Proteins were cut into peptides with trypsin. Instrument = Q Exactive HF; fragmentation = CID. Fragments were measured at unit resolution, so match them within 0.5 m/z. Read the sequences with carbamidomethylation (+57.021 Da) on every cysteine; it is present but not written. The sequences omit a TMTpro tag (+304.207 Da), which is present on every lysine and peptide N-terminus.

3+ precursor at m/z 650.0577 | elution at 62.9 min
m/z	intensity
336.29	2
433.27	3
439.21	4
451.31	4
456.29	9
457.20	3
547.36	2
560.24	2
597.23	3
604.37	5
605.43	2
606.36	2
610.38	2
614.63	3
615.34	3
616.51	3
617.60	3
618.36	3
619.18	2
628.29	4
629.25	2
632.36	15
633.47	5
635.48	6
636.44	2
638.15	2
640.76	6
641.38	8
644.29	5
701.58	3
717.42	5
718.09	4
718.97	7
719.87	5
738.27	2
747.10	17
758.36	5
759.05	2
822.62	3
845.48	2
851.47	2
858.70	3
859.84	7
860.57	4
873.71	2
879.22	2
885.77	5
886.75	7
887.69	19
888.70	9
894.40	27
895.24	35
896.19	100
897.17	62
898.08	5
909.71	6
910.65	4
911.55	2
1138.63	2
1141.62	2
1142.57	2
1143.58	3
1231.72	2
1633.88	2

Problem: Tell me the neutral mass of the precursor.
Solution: Take the m/z, subtract 1.00728, multiply what remains by 3, and you get 1947.151 Da.

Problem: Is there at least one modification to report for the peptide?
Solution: No, none to report.

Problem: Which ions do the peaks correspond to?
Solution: 433.27 = b1; 456.29 = y4; 457.20 = y4 M+1; 547.36 = b2; 604.37 = b3; 605.43 = b3 M+1; 701.58 = y10(2+); 717.42 = b4; 747.10 = b8(2+); 845.48 = b5; 887.69 = b11(2+); 1231.72 = y8

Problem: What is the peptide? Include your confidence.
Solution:
1. QNGIQTNKPALR, firm, 99%

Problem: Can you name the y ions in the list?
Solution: y4, y8 and y10.

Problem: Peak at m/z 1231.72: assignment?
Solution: The peak at m/z 1231.72 is assigned to y8, which represents the last 8 residues (QTNKPALR), charge 1+.